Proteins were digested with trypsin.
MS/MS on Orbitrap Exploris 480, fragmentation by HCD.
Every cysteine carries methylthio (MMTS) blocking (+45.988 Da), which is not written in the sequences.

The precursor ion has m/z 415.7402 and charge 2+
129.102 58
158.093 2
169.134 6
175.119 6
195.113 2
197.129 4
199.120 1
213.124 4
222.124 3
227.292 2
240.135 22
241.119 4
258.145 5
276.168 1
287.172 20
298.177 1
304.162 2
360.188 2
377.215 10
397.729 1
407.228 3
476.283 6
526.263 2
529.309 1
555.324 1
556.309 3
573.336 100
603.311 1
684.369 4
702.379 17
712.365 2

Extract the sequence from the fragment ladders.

Precursor at m/z 415.7402 and 2+, hence neutral mass 829.466 Da.

y series, C-terminal end first, starting from the mass of water plus a proton (19.018):
y1 175.119: +156.101 = R
y2 276.168: +101.049 = T
y3 377.215: +101.047 = T
y4 476.283: +99.068 = V
y5 573.336: +97.053 = P
y6 702.379: +129.043 = E
MH+ - last y ion: 128.09 = K

Answer: the peptide is KEPVTTR, with calculated mass 829.466 Da.

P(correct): 99%
Assigned peaks:
y(1)-NH3 158.093
int PV-CO 169.134
y(1) 175.119
int PV 197.129
b(2)-H2O 240.135
b(2)-NH3 241.119
b(2) 258.145
y(2) 276.168
y(5)^2 287.172
int PVT 298.177
y(3)-NH3 360.188
y(3) 377.215
precursor-NH3^2 407.228
y(4) 476.283
y(5)-NH3 556.309
y(5) 573.336
y(6)-H2O 684.369
y(6) 702.379